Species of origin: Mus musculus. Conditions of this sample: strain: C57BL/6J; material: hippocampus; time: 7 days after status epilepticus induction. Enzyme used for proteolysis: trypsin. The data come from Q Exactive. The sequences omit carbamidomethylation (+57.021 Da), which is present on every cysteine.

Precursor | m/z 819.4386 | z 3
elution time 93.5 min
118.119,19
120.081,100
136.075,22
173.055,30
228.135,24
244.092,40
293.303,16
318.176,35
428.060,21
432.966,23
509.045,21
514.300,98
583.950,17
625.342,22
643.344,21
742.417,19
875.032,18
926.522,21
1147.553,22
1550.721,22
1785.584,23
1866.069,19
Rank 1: DGAVSLVINLGSGAFEAIVEPVNGK
Estimated confidence: 0.90
Modified residues: none
Formula: C109H178N28O36
Monoisotopic mass: 2455.2959 Da
Explained intensity: 63%
Neutral mass: 2455.294 Da
Order taken from the database: D1-G2, V4-E16, A17-I18, P21-V22, N23-K25
Peak annotations: 318.176 -> y3, 514.300 -> y5, 643.344 -> y6, 742.417 -> y7, 926.522 -> y9, 173.055 -> b2, 244.092 -> b3, 625.342 -> y6-H2O, 228.135 -> internal IN, 120.081 -> Imm-F